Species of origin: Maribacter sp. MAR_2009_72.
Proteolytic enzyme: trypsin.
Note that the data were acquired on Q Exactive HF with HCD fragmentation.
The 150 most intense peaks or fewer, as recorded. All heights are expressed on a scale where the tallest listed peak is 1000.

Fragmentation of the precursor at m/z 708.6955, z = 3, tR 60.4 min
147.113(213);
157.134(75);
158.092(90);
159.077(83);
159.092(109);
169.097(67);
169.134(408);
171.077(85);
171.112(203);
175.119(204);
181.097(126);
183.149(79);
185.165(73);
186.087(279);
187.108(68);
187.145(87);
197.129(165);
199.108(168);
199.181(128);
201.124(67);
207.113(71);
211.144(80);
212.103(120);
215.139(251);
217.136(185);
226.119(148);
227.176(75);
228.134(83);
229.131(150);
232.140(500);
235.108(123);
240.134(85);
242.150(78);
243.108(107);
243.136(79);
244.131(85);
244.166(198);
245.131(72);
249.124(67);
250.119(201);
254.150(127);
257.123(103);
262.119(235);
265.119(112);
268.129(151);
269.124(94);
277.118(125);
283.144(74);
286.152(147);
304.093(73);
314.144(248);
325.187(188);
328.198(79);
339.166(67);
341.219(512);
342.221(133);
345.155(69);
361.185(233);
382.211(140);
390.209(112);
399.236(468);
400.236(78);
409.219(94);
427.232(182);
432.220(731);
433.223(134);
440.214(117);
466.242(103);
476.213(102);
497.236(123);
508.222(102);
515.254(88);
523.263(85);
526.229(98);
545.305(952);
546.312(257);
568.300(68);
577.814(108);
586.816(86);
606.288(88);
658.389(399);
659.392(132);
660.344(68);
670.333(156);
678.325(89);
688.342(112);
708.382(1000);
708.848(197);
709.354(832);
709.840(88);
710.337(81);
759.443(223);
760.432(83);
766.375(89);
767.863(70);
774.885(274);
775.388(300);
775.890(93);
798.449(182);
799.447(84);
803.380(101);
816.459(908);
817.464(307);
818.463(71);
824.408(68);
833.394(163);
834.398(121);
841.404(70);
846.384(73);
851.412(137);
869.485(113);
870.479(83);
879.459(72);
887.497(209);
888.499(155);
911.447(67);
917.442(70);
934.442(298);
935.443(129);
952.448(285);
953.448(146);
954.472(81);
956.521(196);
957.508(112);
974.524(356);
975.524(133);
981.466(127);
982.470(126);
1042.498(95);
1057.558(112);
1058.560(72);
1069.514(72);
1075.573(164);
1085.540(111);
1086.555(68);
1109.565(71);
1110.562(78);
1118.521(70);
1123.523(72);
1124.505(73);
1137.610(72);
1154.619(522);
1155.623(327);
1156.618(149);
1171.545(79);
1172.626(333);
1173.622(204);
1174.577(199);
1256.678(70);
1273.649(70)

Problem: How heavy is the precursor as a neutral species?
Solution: 2123.065 Da; that is (m/z − 1.00728) times 3.

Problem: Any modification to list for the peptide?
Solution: The answer is no.

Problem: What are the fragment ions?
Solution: 175.119 y(1), 232.140 y(2), 361.185 y(3), 181.097 y(3) 2+, 432.220 y(4), 545.305 y(5), 658.389 y(6), 759.443 y(7), 816.459 y(8), 887.497 y(9), 974.524 y(10), 1075.573 y(11), 1172.626 y(12), 586.816 y(12) 2+, 186.087 b(3), 257.123 b(4), 314.144 b(5), 427.232 b(6), 688.342 b(9), 851.412 b(10), 952.448 b(11), 798.449 y(8)-H2O, 869.485 y(9)-H2O, 956.521 y(10)-H2O, 957.508 y(10)-NH3, 1057.558 y(11)-H2O, 1154.619 y(12)-H2O, 577.814 y(12)-H2O 2+, 409.219 b(6)-H2O, 466.242 b(7)-H2O, 523.263 b(8)-H2O, 670.333 b(9)-H2O, 833.394 b(10)-H2O, 934.442 b(11)-H2O, 158.092 a(3), 229.131 a(4), 286.152 a(5), 399.236 a(6), 660.344 a(9), 159.077 SA internal, 171.112 GI internal, 187.145 TL-CO internal, 197.129 TL-H2O internal, 199.108 TP internal, 199.181 LI-CO internal, 215.139 TL internal, 227.176 LI internal, 228.134 GIG internal, 242.150 AGI internal, 243.108 GGAG internal, 262.119 GGF internal, 265.119 YT internal, 400.236 a(6) 13C, 433.223 y(4) 13C, 546.312 y(5) 13C, 659.392 y(6) 13C, 799.447 y(8)-H2O 13C, 817.464 y(8) 13C, 818.463 y(8) 13C2, 834.398 b(10)-H2O 13C, 888.499 y(9) 13C, 935.443 b(11)-H2O 13C, 953.448 b(11) 13C, 975.524 y(10) 13C, 1058.560 y(11)-H2O 13C, 1155.623 y(12)-H2O 13C, 1156.618 y(12)-H2O 13C2, 1173.622 y(12) 13C

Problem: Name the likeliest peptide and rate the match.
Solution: AGGAGIGGFYTPTSAGTLIAEGR (0.99)

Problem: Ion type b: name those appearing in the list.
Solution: b3, b4, b5, b6, b9, b10 and b11.